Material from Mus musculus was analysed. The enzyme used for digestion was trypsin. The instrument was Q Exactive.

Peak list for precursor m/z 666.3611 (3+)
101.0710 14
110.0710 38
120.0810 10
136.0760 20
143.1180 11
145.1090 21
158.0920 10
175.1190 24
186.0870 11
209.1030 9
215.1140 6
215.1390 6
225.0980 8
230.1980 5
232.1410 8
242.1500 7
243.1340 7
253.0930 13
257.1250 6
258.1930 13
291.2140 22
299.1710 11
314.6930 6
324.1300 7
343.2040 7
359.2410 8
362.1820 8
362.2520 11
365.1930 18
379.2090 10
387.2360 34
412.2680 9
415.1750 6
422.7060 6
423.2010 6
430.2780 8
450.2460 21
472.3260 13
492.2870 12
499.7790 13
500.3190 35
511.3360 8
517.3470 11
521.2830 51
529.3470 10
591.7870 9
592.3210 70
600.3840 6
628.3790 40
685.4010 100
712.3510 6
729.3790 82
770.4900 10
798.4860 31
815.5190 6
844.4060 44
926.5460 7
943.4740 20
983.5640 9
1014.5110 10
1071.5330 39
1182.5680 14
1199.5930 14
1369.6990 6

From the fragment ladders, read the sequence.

Precursor at m/z 666.3611 and 3+, hence neutral mass 1996.061 Da.

y series | from C-terminus | start H2O + H+ (19.018):
y1 175.1190: +156.1012 = R
y2 232.1410: +57.0220 = G
y3 379.2090: +147.0680 = F
y4 450.2460: +71.0370 = A
y5 521.2830: +71.0370 = A
y6 592.3210: +71.0380 = A
y7 729.3790: +137.0580 = H
y8 844.4060: +115.0270 = D
y9 943.4740: +99.0680 = V
y10 1014.5110: +71.0370 = A
y11 1071.5330: +57.0220 = G
y12 1199.5930: +128.0600 = Q
y14 1369.6990: +170.1060 = maybe A + V, or G + L/I; order not shown
Last y ion to MH+: 627.37 = residues left unassigned

b ladder as read from the N-terminus, with a proton (1.007) as the base:
b1 258.1930: +257.1857 = L/I with the terminal +144.10
b2 387.2360: +129.0430 = E
b3 500.3190: +113.0830 = L/I
b4 628.3790: +128.0600 = Q
b5 685.4010: +57.0220 = G
b6 798.4860: +113.0850 = L/I
b7 926.5460: +128.0600 = Q
b8 983.5640: +57.0180 = G

The matched peptide is (itraq4)-LELQGIQGAVDHAAAFGR, calculated mass 1996.061 Da. Caveat: nothing in these steps tells L from I.

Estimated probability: 99%
Peak assignments: b5 = 685.4010 | y7 = 729.3790 | y6 = 592.3210 | y5 = 521.2830 | y8 = 844.4060 | b4 = 628.3790 | y11 = 1071.5330 | immonium H = 110.0710 | b3 = 500.3190 | b2 = 387.2360 | b6 = 798.4860 | y1 = 175.1190 | y4 = 450.2460 | tag ion = 145.1090 | y9 = 943.4740 | y7(2+) = 365.1930 | y12 = 1199.5930 | y12-NH3 = 1182.5680 | immonium Q = 101.0710 | internal DH = 253.0930 | a3 = 472.3260 | b1 = 258.1930 | internal QG = 186.0870 | internal LQG = 299.1710 | y1-NH3 = 158.0920 | y3 = 379.2090 | immonium F = 120.0810 | a6 = 770.4900 | y10 = 1014.5110 | y12-NH3(2+) = 591.7870 | internal HA = 209.1030 | b8 = 983.5640 | internal DH-CO = 225.0980 | y2 = 232.1410 | y3-NH3 = 362.1820 | a2 = 359.2410 | internal EL = 243.1340 | b7 = 926.5460 | internal LQ = 242.1500 | internal DHA = 324.1300 | y8(2+) = 422.7060 | y14 = 1369.6990 | internal QGA = 257.1250 | y2-NH3 = 215.1140 | a4 = 600.3840 | y7-NH3 = 712.3510 | internal EL-CO = 215.1390 | internal AVDH = 423.2010 | a1 = 230.1980